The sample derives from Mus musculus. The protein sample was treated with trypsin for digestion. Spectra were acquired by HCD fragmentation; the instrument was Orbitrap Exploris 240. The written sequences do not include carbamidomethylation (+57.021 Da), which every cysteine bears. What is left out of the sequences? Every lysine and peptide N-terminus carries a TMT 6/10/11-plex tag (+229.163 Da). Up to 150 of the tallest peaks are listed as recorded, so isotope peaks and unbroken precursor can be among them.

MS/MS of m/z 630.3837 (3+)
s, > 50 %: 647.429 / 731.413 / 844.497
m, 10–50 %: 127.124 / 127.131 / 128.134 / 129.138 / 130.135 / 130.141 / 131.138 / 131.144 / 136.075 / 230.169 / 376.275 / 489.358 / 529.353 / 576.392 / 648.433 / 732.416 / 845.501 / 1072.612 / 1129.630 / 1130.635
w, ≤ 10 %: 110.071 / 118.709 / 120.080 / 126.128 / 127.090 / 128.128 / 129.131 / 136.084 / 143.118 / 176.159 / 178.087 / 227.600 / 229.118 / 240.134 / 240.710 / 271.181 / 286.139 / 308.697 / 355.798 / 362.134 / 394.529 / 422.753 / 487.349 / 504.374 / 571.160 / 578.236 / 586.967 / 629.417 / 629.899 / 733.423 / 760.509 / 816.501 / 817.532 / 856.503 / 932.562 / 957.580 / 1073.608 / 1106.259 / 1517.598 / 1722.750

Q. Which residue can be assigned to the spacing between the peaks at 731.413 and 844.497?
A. A residue mass of 113.084, that of leucine or isoleucine (L/I), matches the observed gap of 113.084.

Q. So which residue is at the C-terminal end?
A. The residue is lysine (K).

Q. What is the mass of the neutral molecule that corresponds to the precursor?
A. Taking the proton mass 1.00728 off the m/z and then multiplying by 3 gives 1888.129 Da.

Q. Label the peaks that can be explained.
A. reporter at 126.128 | reporter at 127.124 | reporter at 127.131 | reporter at 128.128 | reporter at 128.134 | reporter at 129.131 | reporter at 129.138 | reporter at 130.135 | reporter at 130.141 | reporter at 131.138 | reporter at 131.144 | internal DL at 229.118 | intact tag at 230.169 | internal IN(+0.98)G at 286.139 | y1 at 376.275 | y2 at 489.358 | b3 at 529.353 | y3 at 576.392 | y4-H2O at 629.417 | y4 at 647.429 | y4 iso1 at 648.433 | b5 at 731.413 | b5 iso1 at 732.416 | b5 iso2 at 733.423 | y5 at 760.509 | a6 at 816.501 | y6 at 817.532 | b6 at 844.497 | b6 iso1 at 845.501 | y7 at 932.562 | b7 at 957.580 | b8 at 1072.612 | b8 iso1 at 1073.608 | b9 at 1129.630 | b9 iso1 at 1130.635

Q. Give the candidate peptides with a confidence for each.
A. ISVSDLIN(+0.98)GIASLK
Assignment confidence: very strong, 99%
Could also be: none in contention

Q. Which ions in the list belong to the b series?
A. b3, b5, b6, b7, b8 and b9.

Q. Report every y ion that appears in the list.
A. y1, y2, y3, y4, y5, y6 and y7.

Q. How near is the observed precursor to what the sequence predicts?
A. +0.3 ppm, based on a calculated m/z of 630.3835.

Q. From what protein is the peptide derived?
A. Leukocyte surface antigen CD47 (Cd47, Q61735), residues 86 to 99.